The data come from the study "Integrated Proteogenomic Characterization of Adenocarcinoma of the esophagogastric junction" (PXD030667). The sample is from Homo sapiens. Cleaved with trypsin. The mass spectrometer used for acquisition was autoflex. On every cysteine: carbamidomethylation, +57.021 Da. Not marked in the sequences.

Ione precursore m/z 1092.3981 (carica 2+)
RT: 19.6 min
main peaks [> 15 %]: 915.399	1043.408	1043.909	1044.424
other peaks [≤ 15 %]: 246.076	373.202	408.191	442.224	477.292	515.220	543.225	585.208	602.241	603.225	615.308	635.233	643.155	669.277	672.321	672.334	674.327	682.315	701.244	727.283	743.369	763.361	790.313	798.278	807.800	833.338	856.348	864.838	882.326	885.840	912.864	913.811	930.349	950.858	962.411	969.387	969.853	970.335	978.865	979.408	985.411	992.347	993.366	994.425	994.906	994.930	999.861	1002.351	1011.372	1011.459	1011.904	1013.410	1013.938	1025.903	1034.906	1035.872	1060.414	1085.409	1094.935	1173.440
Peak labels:
- y3 +PEK, 373.202
- y6 +EES[Phospho], 798.278
- y9 +M[Oxidation]EV, 1173.440
- y14++, 913.811
- y16++ +DE, 1035.872
- b7, 882.326
- b8 +E, 1011.372
- y4-H3PO4, 442.224
- y13-H3PO4++, 807.800
- y14-H3PO4++, 864.838
- b8-H2O, 993.366
- b9-H3PO4, 1060.414
- p-H3PO4++, 1043.408
- p-H3PO4++ isotope, 1043.909
Hits:
- IDENS[Phospho]DKEM[Oxidation]EVEES[Phospho]PEK (secure, 99%)
Modified residues: phosphorylation on S5, oxidation on M9 and phosphorylation on S14 | Formula: C81H132N20O44P2S | Monoisotopic mass: 2182.7902 Da | Error: -3.9 ppm | Matched intensity: 39% | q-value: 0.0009 | Protein: Formin-binding protein 4 (FNBP4, Q8N3X1) | Residues: 495-511 | Species: Homo sapiens | Neutral mass: 2182.782 Da | Residues whose order the peaks leave open: D2-E3, N4-K7, M9-V11, E12-S14, P15-K17